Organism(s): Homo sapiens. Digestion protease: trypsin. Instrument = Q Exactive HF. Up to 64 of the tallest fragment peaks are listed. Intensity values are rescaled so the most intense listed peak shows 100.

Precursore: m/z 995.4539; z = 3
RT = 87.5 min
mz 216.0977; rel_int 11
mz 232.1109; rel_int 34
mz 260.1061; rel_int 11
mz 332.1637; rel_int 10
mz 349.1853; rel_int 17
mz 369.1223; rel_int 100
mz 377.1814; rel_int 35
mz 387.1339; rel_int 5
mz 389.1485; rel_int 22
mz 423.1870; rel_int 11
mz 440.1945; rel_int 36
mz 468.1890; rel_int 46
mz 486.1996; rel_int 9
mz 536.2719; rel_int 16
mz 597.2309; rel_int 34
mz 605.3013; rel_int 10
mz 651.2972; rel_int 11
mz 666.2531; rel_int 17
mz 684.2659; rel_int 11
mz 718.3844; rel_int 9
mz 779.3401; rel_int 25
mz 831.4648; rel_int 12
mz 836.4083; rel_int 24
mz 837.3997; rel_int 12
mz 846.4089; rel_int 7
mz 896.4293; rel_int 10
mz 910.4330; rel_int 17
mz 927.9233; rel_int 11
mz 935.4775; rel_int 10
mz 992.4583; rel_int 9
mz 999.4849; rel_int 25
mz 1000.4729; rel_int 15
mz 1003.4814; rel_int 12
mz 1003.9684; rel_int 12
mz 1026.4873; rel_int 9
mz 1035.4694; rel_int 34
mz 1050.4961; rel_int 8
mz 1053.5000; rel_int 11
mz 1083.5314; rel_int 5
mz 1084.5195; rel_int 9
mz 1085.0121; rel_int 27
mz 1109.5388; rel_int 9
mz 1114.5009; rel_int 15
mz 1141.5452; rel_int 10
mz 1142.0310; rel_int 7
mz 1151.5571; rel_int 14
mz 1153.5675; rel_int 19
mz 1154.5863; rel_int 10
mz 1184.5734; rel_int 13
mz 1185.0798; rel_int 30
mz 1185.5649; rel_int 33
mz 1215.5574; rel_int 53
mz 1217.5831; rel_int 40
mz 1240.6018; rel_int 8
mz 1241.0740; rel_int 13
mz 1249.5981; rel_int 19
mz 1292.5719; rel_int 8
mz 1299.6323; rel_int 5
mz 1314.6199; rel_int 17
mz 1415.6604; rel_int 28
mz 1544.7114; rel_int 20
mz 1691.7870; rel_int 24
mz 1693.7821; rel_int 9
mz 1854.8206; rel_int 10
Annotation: 216.0977 [int(SQ)], 232.1109 [int(C[Carbamidomethyl]V-28)], 260.1061 [int(C[Carbamidomethyl]V)], 349.1853 [int(YGK)], 369.1223 [b3-18], 387.1339 [b3], 389.1485 [int(C[Carbamidomethyl]VE)], 423.1870 [y3], 468.1890 [b4-18], 486.1996 [b4], 536.2719 [y4], 597.2309 [b5-18], 651.2972 [y5], 684.2659 [b6-18], 836.4083 [y7], 837.3997 [y14-18(2+)], 846.4089 [y14(2+)], 896.4293 [b8-18], 927.9233 [y15(2+)], 935.4775 [y8-64], 999.4849 [y8], 1026.4873 [y17-18(2+)], 1035.4694 [y17(2+)], 1085.0121 [y18(2+)], 1109.5388 [y19-64(2+)], 1114.5009 [y9], 1141.5452 [y19(2+)], 1151.5571 [y10-64], 1185.0798 [y20(2+)], 1215.5574 [y10], 1217.5831 [y21-64(2+)], 1240.6018 [y21-18(2+)], 1241.0740 [y21-17(2+)], 1249.5981 [y21(2+)], 1292.5719 [b11], 1314.6199 [y11], 1415.6604 [y12], 1544.7114 [y13], 1691.7870 [y14], 1854.8206 [y15]
Plausible peptides:
- EPC[Carbamidomethyl]VESLVSQYFQ[Deamidated]TVTDYGKDLM[Oxidation]EK via the M+1 peak (good)
Mods: carbamidomethylation on C3, deamidation on Q13 and oxidation on M23 | Molecular formula: C130H199N29O47S2 | Theoretical neutral mass: 2982.3515 Da | Matched intensity: 70% | Cleavages seen: 18 of 24 | From protein: Apolipoprotein A-II (APOA2, P02652) | Residues: 27-51 | Protein's organism: Homo sapiens | Measured neutral mass: 2983.340 Da (M+1 peak) | Order not fixed by the main ion series: E1-C3, S9-Q10, G19-K20, M23-K25